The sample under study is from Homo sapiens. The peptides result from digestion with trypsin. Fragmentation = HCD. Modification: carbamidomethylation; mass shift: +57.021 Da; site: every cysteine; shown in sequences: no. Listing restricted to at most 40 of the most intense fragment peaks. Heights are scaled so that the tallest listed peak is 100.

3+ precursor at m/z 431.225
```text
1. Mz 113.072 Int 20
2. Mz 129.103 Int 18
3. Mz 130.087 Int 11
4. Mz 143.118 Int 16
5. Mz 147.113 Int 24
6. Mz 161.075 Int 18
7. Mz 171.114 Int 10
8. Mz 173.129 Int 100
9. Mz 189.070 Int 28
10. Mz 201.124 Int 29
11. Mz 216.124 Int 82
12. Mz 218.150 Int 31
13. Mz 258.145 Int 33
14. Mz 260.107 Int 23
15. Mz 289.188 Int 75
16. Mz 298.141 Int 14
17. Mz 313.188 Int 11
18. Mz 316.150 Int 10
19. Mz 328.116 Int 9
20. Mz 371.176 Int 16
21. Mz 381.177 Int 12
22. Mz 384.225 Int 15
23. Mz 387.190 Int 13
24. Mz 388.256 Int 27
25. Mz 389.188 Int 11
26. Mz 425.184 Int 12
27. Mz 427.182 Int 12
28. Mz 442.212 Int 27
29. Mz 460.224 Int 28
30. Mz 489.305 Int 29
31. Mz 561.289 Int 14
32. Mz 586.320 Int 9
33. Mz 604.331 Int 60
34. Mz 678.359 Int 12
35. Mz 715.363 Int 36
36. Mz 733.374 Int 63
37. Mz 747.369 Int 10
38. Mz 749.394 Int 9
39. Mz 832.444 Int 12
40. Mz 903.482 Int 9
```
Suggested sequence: SLGMAVEDTVAAK, very strong, 99%
Modifications: none
Formula: C54H94N14O20S
Share of listed intensity explained: 78%
Bond coverage: 11 of 12
Peak annotations: y1-H2O at 129.103, y1-NH3 at 130.087, int LG-CO at 143.118, y1 at 147.113, int GM-CO at 161.075, int LG at 171.114, a2 at 173.129, int GM at 189.070, b2 at 201.124, y2 at 218.150, b3 at 258.145, int GMA at 260.107, y3 at 289.188, int DTV-H2O at 298.141, int DTV at 316.150, b4-H2O at 371.176, int DTVA at 387.190, y4 at 388.256, b4 at 389.188, b5-H2O at 442.212, b5 at 460.224, y5 at 489.305, y6-H2O at 586.320, y6 at 604.331, y7-H2O at 715.363, y7 at 733.374, y8 at 832.444, y9 at 903.482